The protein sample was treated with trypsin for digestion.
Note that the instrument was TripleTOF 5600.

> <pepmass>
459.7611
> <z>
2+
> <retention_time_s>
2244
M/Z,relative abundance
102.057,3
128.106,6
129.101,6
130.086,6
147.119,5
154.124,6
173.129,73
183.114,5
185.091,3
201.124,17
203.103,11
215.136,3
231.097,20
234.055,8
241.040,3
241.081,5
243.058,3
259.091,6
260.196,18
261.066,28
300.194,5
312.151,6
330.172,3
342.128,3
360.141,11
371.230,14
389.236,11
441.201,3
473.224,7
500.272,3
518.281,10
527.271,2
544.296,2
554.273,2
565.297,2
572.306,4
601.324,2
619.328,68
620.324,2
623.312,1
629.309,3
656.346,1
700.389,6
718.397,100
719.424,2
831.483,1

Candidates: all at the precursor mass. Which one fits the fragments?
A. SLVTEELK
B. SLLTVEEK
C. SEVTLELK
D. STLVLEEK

A, which is SLVTEELK. Matched b and y fragment ions: 8 for A, 3 for B, 3 for C and 2 for D.

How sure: 99%
Ions assigned:
ion	m/z
y(1)-H2O+	129.101
y(1)-NH3+	130.086
a(2)+	173.129
b(2)-H2O+	183.114
b(2)+	201.124
int TE-CO	203.103
int TE	231.097
int EE-H2O	241.081
int EE	259.091
y(2)+	260.196
b(3)+	300.194
int TEE-H2O	342.128
int TEE	360.141
y(3)-H2O+	371.230
y(3)+	389.236
int TEEL	473.224
y(4)-H2O+	500.272
y(4)+	518.281
y(5)-H2O+	601.324
y(5)+	619.328
y(6)-H2O+	700.389
y(6)+	718.397
y(7)+	831.483